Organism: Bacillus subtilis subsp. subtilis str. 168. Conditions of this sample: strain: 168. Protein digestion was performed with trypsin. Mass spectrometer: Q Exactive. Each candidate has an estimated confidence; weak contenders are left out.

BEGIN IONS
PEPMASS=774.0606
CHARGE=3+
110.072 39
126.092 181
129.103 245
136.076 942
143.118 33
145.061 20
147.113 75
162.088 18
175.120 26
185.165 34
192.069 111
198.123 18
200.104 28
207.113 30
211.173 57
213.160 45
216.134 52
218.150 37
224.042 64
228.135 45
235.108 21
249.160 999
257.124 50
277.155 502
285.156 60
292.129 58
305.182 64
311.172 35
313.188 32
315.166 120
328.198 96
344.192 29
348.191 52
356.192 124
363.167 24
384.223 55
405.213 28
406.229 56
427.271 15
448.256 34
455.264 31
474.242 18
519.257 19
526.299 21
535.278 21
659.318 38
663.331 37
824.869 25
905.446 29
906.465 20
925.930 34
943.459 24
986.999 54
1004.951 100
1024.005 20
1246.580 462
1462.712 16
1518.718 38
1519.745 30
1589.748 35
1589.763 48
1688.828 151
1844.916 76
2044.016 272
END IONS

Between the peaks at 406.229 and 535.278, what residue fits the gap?
The peaks are 129.049 apart, matching glutamate (E) with residue mass 129.043.

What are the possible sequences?
1. LYAGAGVVAGSKPEDELQETSAK (high, 99%)

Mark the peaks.
129.103 → y1-H2O
136.076 → Y immonium
145.061 → internal GS
147.113 → y1
198.123 → internal SK-H2O
200.104 → internal AGA
207.113 → internal YA-CO
216.134 → internal SK
218.150 → y2
228.135 → internal AGV
235.108 → internal YA
249.160 → a2
257.124 → internal AGAG
277.155 → b2
285.156 → internal GAGV
292.129 → internal YAG
305.182 → y3
313.188 → internal SKP
315.166 → internal VAGS
344.192 → internal AGSK
348.191 → b3
363.167 → internal YAGA
405.213 → b4
406.229 → y4
535.278 → y5
663.331 → y6
905.446 → y8
986.999 → y20^2
1246.580 → y11
1518.718 → y14
1589.763 → y15
1688.828 → y16
1844.916 → y18
2044.016 → y21

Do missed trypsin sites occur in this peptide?
No, none.

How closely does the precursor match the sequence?
The theoretical value, m/z 774.0604, yields a relative error of +0.2 ppm.

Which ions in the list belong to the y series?
y1, y2, y3, y4, y5, y6, y8, y11, y14, y15, y16, y18, y20 and y21.